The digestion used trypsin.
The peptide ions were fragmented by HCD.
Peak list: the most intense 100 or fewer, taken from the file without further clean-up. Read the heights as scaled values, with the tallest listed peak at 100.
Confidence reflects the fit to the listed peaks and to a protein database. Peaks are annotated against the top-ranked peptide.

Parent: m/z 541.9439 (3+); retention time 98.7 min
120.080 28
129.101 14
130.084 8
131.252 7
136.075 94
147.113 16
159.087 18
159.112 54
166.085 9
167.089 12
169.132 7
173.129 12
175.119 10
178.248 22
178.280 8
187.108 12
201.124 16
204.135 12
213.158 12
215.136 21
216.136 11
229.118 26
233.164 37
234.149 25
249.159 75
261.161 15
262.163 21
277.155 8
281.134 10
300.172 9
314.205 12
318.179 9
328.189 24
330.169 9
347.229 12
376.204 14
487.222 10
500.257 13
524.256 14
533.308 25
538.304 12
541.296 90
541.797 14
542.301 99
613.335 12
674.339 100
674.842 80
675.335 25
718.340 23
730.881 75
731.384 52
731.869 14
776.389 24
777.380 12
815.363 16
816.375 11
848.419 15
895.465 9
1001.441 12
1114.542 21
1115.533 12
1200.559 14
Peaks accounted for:
y1 147.113
y3 347.229
y4 533.308
y10(2+) 674.339
y11(2+) 730.881
b2 277.155
b6 776.389
y1-H2O 129.101
y1-NH3 130.084
y2-H2O 216.136
a2 249.159
internal LS-CO 173.129
internal LS 201.124
internal ID 229.118
internal WL 300.172
imm. Y 136.075
y10(2+) M+1 674.842
y11(2+) M+1 731.384
Assignment: YIDRIDWEWLSK
Match probability: 99%
Mods: none
Formula: C77H110N18O21
Theoretical neutral mass: 1622.8093 Da
Error: +0.4 ppm
Explained intensity: 43%
Backbone bonds with an ion: 6 of 11
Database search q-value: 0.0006
Observed mass: 1622.810 Da